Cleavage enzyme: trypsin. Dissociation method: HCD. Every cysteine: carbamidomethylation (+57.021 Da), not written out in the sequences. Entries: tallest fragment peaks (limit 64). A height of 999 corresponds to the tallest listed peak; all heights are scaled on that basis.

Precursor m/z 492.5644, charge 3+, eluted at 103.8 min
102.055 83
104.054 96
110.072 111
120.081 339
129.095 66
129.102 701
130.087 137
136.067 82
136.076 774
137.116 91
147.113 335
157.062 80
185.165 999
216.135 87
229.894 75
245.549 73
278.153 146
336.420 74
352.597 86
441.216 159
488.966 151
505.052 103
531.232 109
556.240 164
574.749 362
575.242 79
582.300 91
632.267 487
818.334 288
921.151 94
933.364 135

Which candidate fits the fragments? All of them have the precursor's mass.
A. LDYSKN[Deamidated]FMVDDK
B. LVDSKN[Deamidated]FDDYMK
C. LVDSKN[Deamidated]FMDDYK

B fits best.

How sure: 99%
Fragment ions:
m/z 104.05: M immonium
m/z 120.08: F immonium
m/z 129.10: y1-H2O+
m/z 130.09: y1-NH3+
m/z 136.08: Y immonium
m/z 147.11: y1+
m/z 185.17: a2+
m/z 216.14: internal SK
m/z 278.15: y2+
m/z 441.22: y3+
m/z 531.23: y8++
m/z 556.24: y4+
m/z 574.75: y9++
m/z 632.27: y10++
m/z 818.33: y6+
m/z 933.36: y7+